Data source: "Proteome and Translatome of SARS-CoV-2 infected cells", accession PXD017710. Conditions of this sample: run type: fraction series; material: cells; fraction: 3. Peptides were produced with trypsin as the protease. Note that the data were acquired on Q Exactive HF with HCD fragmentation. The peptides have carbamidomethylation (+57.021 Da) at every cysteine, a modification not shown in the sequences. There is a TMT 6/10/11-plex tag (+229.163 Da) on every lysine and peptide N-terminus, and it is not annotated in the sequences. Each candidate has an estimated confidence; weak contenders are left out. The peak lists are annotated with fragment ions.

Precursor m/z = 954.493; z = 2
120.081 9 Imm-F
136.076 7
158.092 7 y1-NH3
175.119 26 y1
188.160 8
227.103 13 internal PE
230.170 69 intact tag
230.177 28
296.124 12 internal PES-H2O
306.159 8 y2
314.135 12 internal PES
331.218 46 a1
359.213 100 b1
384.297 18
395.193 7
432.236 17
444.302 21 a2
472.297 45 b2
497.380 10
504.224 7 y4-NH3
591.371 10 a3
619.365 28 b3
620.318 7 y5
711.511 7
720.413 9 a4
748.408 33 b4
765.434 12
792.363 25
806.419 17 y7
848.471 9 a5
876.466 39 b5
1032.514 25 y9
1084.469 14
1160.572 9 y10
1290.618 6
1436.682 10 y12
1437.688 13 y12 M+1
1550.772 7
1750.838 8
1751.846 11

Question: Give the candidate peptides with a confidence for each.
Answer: EIFEQPESVVNTMR
Confidence in the match: very strong, 99%

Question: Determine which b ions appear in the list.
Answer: b1, b2, b3, b4 and b5.

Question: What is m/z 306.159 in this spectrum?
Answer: Ion y2 is the peak at m/z 306.159: the last 2 residues (MR), charge 1+.